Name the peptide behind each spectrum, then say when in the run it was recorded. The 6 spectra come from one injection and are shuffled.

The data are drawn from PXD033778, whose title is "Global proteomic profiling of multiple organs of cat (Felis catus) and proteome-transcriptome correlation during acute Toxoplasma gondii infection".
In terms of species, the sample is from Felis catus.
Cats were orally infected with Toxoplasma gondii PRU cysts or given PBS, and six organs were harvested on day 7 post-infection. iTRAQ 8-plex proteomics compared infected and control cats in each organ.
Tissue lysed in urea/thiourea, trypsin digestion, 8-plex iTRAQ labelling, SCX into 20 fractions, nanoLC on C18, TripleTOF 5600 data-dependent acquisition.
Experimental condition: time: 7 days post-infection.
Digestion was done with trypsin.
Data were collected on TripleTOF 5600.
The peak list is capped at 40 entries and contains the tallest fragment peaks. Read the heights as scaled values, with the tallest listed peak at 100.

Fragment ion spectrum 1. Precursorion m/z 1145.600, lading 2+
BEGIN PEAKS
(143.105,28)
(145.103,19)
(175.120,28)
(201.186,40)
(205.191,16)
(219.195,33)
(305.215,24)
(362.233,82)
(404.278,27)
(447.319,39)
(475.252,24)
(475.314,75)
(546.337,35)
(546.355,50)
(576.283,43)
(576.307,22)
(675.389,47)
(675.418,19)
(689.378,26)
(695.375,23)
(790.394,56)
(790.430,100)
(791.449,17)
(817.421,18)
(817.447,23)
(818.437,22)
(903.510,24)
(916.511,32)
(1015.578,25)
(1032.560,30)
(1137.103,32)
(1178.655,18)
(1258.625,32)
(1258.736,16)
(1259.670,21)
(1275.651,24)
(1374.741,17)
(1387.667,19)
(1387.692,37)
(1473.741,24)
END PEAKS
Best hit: (itraq8)-GLAEDIENEVVQITWNR (99%)
Peak labels: 175.120 -> y1; 305.215 -> tag ion; 362.233 -> b1; 447.319 -> a2; 475.314 -> b2; 546.355 -> b3; 576.283 -> y4; 675.389 -> b4; 689.378 -> y5; 790.430 -> b5; 817.421 -> y6; 903.510 -> b6; 916.511 -> y7; 1015.578 -> y8; 1032.560 -> b7; 1137.103 -> parent-NH3 2+; 1258.625 -> b9-NH3; 1275.651 -> b9; 1387.692 -> y11
Eluted at 52.7 min

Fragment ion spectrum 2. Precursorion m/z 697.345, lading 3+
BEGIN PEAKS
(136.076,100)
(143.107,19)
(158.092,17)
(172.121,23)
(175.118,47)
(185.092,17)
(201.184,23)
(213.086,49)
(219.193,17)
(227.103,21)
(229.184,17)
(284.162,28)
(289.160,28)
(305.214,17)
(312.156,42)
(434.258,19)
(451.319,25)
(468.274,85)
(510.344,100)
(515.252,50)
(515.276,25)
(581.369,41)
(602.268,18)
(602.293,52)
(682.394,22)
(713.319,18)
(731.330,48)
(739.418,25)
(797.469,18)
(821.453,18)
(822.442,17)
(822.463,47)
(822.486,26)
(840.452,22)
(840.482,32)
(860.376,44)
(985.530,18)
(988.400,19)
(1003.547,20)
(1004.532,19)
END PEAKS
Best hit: (itraq8)-YLTGTYVQEESPEGGR (99%)
Peak labels: 136.076 -> Imm-Y; 158.092 -> y1-NH3; 175.118 -> y1; 185.092 -> int(SP); 227.103 -> int(PE); 289.160 -> y3; 305.214 -> tag ion; 468.274 -> b1; 515.252 -> y5; 581.369 -> b2; 602.293 -> y6; 682.394 -> b3; 713.319 -> y7-H2O; 731.330 -> y7; 739.418 -> b4; 822.463 -> b5-H2O; 840.482 -> b5; 860.376 -> y8; 985.530 -> b6-H2O; 1003.547 -> b6
Eluted at 29.5 min

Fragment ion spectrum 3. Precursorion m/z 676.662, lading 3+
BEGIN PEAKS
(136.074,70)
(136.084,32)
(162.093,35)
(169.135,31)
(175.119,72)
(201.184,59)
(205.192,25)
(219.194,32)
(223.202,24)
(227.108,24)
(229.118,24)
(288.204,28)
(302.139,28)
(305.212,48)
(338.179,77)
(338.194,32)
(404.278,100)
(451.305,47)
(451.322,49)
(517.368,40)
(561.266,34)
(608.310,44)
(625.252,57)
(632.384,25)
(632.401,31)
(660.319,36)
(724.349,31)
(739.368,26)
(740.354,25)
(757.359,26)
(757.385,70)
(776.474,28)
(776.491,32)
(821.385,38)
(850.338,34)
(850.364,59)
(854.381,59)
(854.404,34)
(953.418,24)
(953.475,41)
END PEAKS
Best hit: (itraq8)-SSEMNVLIPQDGDYR (90%)
Peak labels: 136.074 -> Imm-Y; 175.119 -> y1; 227.108 -> y3 2+; 305.212 -> tag ion; 338.179 -> y2; 608.310 -> b3; 625.252 -> y5; 739.368 -> b4; 850.364 -> y7
Eluted at 31.8 min

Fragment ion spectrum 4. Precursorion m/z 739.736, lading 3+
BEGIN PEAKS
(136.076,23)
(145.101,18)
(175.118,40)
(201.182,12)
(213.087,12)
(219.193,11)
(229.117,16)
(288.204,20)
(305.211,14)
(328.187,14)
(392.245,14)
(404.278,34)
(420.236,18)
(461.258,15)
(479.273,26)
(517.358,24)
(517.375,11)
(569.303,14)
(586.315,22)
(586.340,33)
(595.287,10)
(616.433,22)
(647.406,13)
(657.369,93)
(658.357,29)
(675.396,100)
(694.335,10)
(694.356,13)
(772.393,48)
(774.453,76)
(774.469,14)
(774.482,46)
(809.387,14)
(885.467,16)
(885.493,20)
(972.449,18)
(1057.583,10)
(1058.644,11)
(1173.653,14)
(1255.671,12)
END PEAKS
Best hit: (itraq8)-SSPVVIDASTAIDAPSNLR (99%)
Peak labels: 175.118 -> y1; 229.117 -> int(ID); 288.204 -> y2; 305.211 -> tag ion; 328.187 -> int(VID); 392.245 -> b1; 461.258 -> b2-H2O; 479.273 -> b2; 569.303 -> y5-NH3; 586.340 -> y5; 647.406 -> a4; 657.369 -> y6; 675.396 -> b4; 772.393 -> y7; 774.469 -> b5; 885.467 -> y8; 1057.583 -> y10
Eluted at 36.0 min

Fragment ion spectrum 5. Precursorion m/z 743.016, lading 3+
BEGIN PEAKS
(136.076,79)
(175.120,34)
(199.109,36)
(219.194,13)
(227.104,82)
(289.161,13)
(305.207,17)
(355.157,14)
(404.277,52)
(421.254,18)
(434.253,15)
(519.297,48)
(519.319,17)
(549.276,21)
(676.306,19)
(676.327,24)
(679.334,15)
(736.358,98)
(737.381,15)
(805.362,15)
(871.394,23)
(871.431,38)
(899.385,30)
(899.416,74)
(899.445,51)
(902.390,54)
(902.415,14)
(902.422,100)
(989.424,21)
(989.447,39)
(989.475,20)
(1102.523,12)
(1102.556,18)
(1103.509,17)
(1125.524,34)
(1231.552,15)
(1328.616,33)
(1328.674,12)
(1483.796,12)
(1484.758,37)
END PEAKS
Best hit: (itraq8)-VDC(cam)GYPEISPEQC(cam)VNR (99%)
Peak labels: 136.076 -> Imm-Y; 175.120 -> y1; 199.109 -> int(PE-CO); 227.104 -> int(PE); 289.161 -> y2; 404.277 -> b1; 676.327 -> y5; 679.334 -> b3; 736.358 -> b4; 805.362 -> y6; 871.431 -> a5; 899.416 -> b5; 902.415 -> y7; 989.447 -> y8; 1102.523 -> y9; 1125.524 -> b7; 1231.552 -> y10; 1328.616 -> y11
Eluted at 27.8 min

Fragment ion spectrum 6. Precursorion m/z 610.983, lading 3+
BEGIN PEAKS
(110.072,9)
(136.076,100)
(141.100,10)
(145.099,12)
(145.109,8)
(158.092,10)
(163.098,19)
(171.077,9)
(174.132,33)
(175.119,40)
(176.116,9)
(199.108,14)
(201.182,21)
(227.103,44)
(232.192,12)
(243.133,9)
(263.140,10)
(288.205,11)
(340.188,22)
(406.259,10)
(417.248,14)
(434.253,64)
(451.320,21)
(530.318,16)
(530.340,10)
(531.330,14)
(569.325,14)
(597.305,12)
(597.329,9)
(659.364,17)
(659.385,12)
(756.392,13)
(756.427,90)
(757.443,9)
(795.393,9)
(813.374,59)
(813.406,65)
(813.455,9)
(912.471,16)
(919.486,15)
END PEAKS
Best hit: (itraq8)-EYTDVYPEIIER (99%)
Peak labels: 136.076 -> Imm-Y; 158.092 -> y1-NH3; 175.119 -> y1; 199.108 -> int(PE-CO); 227.103 -> int(PE); 243.133 -> int(EI); 263.140 -> int(VY); 340.188 -> int(PEI); 406.259 -> a1; 417.248 -> y3; 434.253 -> b1; 530.340 -> y4; 569.325 -> a2; 597.329 -> b2; 659.364 -> y5; 756.427 -> y6; 795.393 -> b4-H2O; 813.406 -> b4; 912.471 -> b5; 919.486 -> y7
Eluted at 35.6 min